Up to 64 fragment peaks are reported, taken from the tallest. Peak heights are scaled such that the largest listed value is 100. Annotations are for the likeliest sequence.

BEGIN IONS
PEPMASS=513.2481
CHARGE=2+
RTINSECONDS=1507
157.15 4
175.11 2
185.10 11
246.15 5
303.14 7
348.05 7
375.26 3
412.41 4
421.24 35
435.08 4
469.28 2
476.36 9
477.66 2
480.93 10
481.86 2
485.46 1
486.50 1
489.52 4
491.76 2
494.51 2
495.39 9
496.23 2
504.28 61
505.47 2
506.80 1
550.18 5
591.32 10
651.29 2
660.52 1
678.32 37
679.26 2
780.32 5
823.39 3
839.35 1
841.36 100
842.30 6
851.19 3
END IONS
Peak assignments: 175.11 [y1 +R], 246.15 [y2 +A], 375.26 [y3 +E], 476.36 [y4 +T], 591.32 [y5 +D], 678.32 [y6 +S], 841.36 [y7 +Y], 421.24 [y7++], 185.10 [b2 +AL], 348.05 [b3 +Y], 435.08 [b4 +S], 550.18 [b5 +D], 651.29 [b6 +T], 780.32 [b7 +E], 851.19 [b8 +A], 504.28 [p-H2O++], 679.26 [y6 iso1], 842.30 [y7 iso1]
Sequences that fit: {"ALYSDTEAR": "99%"}
Modifications: none; Elemental formula: C43H68N12O17; Calculated mass: 1024.4825 Da; Matched intensity: 83%; From protein: Putative endopeptidase (SAMN02745229_03745, A0A1M6EM26); Position in protein: 120-128; Taxon: Butyrivibrio fibrisolvens; Neutral mass: 1024.482 Da; Cleavage: one end was not made by the enzyme

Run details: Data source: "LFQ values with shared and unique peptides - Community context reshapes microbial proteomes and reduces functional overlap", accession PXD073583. Conditions of this sample: medium: YCFA medium. Digestion of the proteins employed trypsin. The spectra were recorded with CID fragmentation. The fragment scans are low resolution (about ±0.5 m/z).